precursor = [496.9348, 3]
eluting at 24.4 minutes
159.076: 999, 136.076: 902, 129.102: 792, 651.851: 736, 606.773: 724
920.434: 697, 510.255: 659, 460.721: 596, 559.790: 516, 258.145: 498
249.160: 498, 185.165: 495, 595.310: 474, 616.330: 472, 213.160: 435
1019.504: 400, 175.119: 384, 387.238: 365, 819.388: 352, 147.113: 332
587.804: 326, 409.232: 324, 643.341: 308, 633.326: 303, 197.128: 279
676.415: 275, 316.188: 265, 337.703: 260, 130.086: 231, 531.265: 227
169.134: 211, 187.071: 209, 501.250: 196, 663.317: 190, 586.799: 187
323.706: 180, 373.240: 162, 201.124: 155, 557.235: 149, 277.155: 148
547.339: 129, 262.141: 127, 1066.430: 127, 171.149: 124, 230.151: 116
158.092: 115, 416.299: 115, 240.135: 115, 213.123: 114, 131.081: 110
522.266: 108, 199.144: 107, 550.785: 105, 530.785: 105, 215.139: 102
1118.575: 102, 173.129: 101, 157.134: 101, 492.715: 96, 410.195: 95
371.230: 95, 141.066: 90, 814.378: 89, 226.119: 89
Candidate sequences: {"TGVLVVTGEHSPHR": "confident"}
PTMs: none
Molecular formula: C64H105N21O20
Mass error: -1.3 ppm
Intensity explained: 40%
Backbone bonds with an ion: 9 of 13
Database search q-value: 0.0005
Measured neutral mass: 1487.783 Da
Annotated peaks: 175.12 is y1 +R, 409.23 is y3 +PH, 633.33 is y5 +HS, 819.39 is y7 +GE, 410.20 is y7++, 920.43 is y8 +T, 460.72 is y8++, 1019.50 is y9 +V, 510.26 is y9++, 1118.58 is y10 +V, 559.79 is y10++, 616.33 is y11++ +L, 159.08 is b2 +TG, 258.15 is b3 +V, 371.23 is b4 +L, 158.09 is y1-NH3, 501.25 is y9-H2O++, 550.79 is y10-H2O++, 141.07 is b2-H2O, 240.14 is b3-H2O, 131.08 is a2, 230.15 is a3

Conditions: Proteins were proteolysed with trypsin. Analysis was carried out on Orbitrap Fusion Lumos.